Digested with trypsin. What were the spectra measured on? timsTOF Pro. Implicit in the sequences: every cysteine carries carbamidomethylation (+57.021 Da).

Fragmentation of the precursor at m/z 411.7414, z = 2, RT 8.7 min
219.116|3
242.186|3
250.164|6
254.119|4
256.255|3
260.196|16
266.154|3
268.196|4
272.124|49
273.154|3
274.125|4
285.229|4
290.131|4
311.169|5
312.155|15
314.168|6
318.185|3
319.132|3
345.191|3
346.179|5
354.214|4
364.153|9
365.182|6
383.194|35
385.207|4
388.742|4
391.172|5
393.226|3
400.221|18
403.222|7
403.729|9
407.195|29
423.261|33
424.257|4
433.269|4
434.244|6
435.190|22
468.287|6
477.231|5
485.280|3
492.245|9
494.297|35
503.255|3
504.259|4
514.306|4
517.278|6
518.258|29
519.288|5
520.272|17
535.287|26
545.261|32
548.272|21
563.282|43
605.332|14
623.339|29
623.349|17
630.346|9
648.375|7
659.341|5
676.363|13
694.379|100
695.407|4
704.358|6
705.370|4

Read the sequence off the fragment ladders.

Precursor neutral mass is 821.468 Da (m/z 411.7414, charge state 2+).

In the y series, reading runs from the C-terminus and begins at water plus a proton (19.018):
y2 260.196: +241.178 = maybe K + L/I; order not shown
y3 423.261: +163.065 = Y
y4 494.297: +71.036 = A
y5 623.339: +129.042 = E
y6 694.379: +71.040 = A
From the final y ion to the whole peptide (MH+): 128.10 = K

b-ion ladder, read starting at the N-terminus, from a single proton (1.007):
b? 400.221: +399.214 = residues left unassigned
b? 563.282: +163.061 = Y
b? 676.363: +113.081 = L/I
The last b ion falls 128.10 short of MH+ minus water, which corresponds to K

Assigned peptide KAEAYLK, theoretical mass 821.465 Da. These steps cannot tell L from I.

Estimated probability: 0.99
Fragment assignments: 242.186 = y2-H2O; 260.196 = y2; 272.124 = int. AEA; 311.169 = b3-H2O; 312.155 = b3-NH3; 364.153 = int. EAY; 383.194 = b4-NH3; 400.221 = b4; 403.222 = precursor-NH3^2; 423.261 = y3; 435.190 = int. AEAY; 477.231 = int. EAYL; 494.297 = y4; 535.287 = a5; 563.282 = b5; 605.332 = y5-H2O; 623.339 = y5; 648.375 = a6; 659.341 = b6-NH3; 676.363 = b6; 694.379 = y6